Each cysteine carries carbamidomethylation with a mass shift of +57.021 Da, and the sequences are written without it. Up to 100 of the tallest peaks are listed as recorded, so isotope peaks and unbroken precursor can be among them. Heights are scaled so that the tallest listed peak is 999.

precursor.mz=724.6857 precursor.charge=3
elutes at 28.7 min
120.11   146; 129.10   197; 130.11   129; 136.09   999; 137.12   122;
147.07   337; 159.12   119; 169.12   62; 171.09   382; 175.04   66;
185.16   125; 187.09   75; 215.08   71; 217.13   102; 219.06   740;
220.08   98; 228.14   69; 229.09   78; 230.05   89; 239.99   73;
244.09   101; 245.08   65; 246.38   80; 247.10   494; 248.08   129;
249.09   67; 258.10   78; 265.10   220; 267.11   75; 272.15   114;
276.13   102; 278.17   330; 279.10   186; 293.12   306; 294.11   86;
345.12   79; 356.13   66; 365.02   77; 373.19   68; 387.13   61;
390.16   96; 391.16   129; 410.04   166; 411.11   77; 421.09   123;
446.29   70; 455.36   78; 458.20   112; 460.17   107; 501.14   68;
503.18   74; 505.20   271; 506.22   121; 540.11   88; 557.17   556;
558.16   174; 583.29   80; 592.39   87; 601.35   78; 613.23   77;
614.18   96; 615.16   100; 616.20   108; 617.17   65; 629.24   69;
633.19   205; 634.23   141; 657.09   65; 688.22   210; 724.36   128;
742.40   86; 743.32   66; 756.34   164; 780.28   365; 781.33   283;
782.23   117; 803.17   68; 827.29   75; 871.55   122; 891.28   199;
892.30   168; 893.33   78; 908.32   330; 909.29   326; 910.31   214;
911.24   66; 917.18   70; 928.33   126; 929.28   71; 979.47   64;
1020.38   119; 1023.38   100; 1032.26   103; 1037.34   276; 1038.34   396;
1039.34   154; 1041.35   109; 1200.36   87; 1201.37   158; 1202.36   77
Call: MLQFHVATLVDNDMPGMPR, 99%
Mods: none
Molecular formula: C94H150N26O27S3
Precursor mass error: +1.2 ppm
Matched intensity: 14%
Bonds covered: 10 of 18
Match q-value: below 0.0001
Measured neutral mass: 2171.035 Da
Residues whose order the peaks leave open: M1-Q3, F4-V6, A7-T8, L9-V10, D11-N12, G16-M17
Fragment matches:
imm F: 120.11
y1: 175.04
a2: 217.13
y2: 272.15
b3-NH3: 356.13
b3: 373.19
y4: 460.17
b4-NH3: 503.18
y5: 557.17
y5 isotope: 558.16
y6: 688.22
b6: 756.34
y7: 803.17
b8: 928.33
b8 isotope: 929.28
y9: 1032.26

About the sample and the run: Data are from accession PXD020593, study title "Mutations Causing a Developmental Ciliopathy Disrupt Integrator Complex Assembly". Species in the dataset: Drosophila melanogaster and Homo sapiens. Recorded for this sample: strain: S2. Protein cleavage by trypsin. Mass spectrometer: Orbitrap Fusion. Fragment masses are of low resolution, good to about 0.5 m/z.